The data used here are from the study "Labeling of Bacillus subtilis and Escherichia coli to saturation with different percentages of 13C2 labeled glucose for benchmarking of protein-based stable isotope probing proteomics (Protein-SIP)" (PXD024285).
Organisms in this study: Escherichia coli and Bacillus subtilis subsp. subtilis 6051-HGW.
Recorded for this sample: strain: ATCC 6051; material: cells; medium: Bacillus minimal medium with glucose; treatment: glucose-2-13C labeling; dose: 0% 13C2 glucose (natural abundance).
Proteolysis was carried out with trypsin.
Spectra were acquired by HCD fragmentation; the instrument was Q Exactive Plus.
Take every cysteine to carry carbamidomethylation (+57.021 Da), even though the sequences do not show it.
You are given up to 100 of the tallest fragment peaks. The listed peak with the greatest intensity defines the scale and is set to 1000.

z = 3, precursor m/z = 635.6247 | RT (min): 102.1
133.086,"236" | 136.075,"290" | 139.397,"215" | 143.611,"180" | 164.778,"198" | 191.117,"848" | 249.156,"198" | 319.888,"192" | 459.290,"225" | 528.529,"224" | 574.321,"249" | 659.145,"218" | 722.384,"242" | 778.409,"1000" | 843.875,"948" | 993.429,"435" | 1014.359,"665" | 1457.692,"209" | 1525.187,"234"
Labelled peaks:
459.290	y4
574.321	y5
778.409	y7
1457.692	y14
843.875	y16²⁺
1014.359	b10
191.117	a2
What it could be:
1. FADNAADTADIGFDAQLK with a sodium ion in place of a proton (+21.982 Da); the site is not settled (0.40)
Precursor neutral mass: 1903.852 Da